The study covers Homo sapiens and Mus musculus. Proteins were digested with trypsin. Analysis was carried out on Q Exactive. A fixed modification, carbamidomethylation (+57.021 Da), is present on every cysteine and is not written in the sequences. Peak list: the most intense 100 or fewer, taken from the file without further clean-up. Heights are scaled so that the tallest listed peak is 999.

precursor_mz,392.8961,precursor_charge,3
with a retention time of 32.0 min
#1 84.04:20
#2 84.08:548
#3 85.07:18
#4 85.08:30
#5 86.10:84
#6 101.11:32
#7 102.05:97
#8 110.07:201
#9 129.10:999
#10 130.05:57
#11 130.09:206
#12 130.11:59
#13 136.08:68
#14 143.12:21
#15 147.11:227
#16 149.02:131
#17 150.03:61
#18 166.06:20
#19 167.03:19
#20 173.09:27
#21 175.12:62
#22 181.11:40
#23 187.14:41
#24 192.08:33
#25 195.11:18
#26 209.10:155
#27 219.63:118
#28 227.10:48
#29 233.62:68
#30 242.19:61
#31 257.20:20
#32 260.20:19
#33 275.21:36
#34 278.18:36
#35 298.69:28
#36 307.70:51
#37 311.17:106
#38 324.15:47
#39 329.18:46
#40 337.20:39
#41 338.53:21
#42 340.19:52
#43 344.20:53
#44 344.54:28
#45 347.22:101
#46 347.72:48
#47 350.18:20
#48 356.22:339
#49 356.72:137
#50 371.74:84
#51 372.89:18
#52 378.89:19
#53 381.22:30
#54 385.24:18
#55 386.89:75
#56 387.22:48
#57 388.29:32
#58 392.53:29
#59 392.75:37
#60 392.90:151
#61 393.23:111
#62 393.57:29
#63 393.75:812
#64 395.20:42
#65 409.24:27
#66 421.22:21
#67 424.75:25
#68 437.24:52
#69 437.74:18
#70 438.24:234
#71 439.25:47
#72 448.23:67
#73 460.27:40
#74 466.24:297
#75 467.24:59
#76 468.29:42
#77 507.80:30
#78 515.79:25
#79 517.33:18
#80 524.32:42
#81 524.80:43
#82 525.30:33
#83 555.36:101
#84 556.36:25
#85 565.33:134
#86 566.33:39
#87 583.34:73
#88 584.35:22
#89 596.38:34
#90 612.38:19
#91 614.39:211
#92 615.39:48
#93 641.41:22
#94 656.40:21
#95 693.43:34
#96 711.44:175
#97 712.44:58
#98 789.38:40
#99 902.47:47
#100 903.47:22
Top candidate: (+42.01)-SKAHPPELKK
ID confidence: high, 99%
Matched intensity: 72% | Bonds covered: 9 of 9 | Residues the ladder does not order: none
Ions assigned: y1-H2O+ = 129.10 | immonium K-NH3 = 84.08 | y6++ = 356.22 | b4+ = 466.24 | a4+ = 438.24 | y1+ = 147.11 | y5+ = 614.39 | y1-NH3+ = 130.09 | immonium H = 110.07 | y6+ = 711.44 | int(AH) = 209.10 | parent+++ = 392.90 | y6++ isotope = 356.72 | int(PPELK) = 565.33 | parent+++ isotope = 393.23 | b3-H2O+ = 311.17 | y6-H2O++ = 347.22 | a1+ = 102.05 | immonium L/I = 86.10 | parent-H2O+++ = 386.89 | b4++ = 233.62 | b4-H2O+ = 448.23 | int(LK) = 242.19 | y1-H2O+ isotope = 130.11 | b4+ isotope = 467.24 | y6+ isotope = 712.44 | b1+ = 130.05 | int(PPEL) = 437.24 | int(PEL) = 340.19 | y5++ = 307.70 | parent-H2O+++ isotope = 387.22 | y6-H2O++ isotope = 347.72 | y5+ isotope = 615.39 | int(PE) = 227.10 | int(PPE) = 324.15 | a4+ isotope = 439.25 | b8+ = 902.47 | b3+ = 329.18 | y9++ = 524.32 | b7++ = 395.20 | b7+ = 789.38 | y8++ = 460.27 | int(AH-CO) = 181.11 | int(KAH) = 337.20 | int(PPELK) isotope = 566.33 | y2+ = 275.21 | y6-H2O+ = 693.43 | y5-H2O+ = 596.38 | immonium K = 101.11 | y3+ = 388.29 | immonium K-NH3 isotope = 85.08 | parent+++ 2nd isotope = 393.57 | y5-H2O++ = 298.69 | y7++ = 424.75 | b8+ isotope = 903.47 | immonium E-H2O = 84.04 | y2-H2O+ = 257.20 | int(PP) = 195.11 | y4+ = 517.33